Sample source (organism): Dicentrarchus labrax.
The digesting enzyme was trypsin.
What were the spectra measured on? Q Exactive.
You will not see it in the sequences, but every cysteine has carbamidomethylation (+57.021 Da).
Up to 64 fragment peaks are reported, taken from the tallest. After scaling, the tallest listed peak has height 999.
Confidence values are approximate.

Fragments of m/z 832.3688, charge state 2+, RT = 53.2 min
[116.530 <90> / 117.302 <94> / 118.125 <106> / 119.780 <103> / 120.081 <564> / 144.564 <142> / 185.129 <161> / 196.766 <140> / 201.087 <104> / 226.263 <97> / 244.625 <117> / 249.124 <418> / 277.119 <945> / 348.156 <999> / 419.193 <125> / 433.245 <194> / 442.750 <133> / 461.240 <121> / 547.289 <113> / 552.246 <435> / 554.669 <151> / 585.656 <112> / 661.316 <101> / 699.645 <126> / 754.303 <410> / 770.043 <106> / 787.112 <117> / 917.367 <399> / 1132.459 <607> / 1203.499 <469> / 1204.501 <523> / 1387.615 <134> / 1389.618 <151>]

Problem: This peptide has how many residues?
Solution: Its length is 15 residues.

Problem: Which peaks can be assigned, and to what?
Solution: [(552.246, "y5"), (754.303, "y7"), (917.367, "y8"), (1132.459, "y10"), (1203.499, "y11"), (1387.615, "y13"), (277.119, "b2"), (348.156, "b3"), (461.240, "b4"), (249.124, "a2"), (433.245, "a4"), (185.129, "internal AL"), (201.087, "internal EA"), (120.081, "immonium F"), (1204.501, "y11 isotope")]

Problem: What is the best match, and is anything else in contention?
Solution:
  FEALASQYSDCSSAK: 99%

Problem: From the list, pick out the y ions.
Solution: y5, y7, y8, y10, y11 and y13.

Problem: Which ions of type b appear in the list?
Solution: b2, b3 and b4.

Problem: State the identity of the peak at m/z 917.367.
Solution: At m/z 917.367 the ion is y8, which denotes the last 8 residues (YSDCSSAK), charge 1+.